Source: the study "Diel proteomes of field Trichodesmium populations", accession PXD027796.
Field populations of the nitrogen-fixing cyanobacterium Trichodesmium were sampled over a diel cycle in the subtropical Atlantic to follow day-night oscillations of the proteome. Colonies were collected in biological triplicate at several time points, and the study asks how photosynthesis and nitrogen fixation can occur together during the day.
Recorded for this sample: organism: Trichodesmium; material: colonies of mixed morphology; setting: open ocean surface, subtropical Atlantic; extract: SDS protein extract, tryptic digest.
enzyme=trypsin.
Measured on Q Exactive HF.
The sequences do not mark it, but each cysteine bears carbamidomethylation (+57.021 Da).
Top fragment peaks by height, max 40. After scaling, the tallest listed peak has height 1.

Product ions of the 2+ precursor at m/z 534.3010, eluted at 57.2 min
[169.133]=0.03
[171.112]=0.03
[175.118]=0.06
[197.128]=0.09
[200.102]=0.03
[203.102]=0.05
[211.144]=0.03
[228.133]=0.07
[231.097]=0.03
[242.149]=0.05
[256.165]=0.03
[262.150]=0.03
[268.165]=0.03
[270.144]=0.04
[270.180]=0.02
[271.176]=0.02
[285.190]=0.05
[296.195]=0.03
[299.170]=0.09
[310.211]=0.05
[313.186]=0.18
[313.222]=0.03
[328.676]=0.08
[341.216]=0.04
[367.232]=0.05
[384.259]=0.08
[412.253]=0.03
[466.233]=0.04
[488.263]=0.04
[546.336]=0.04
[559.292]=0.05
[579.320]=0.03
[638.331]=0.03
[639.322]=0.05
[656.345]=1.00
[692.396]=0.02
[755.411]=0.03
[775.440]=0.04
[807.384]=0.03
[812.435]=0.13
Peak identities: {"175.118": "y1 +R", "559.292": "y6", "656.345": "y7 +P", "328.676": "y7^2+", "755.411": "y8 +V", "812.435": "y9 +G", "256.165": "b3 +AAL", "313.186": "b4 +G", "412.253": "b5 +V", "639.322": "y7-17", "285.190": "a4", "384.259": "a5", "169.133": "int(VP-28)", "171.112": "int(LG)", "197.128": "int(VP)", "242.149": "int(ALG)", "268.165": "int(VPA)", "270.180": "int(LGV)", "341.216": "int(ALGV)", "367.232": "int(LGVP)"}
Putative peptide: AALGVPAGNAAR
P(correct): 99%
Calculated monoisotopic mass: 1066.5883 Da
Mass error: -0.8 ppm
Explained intensity: 73%
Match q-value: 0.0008
Measured neutral mass: 1066.587 Da
Residues the ladder does not order: A1-L3, A7-A11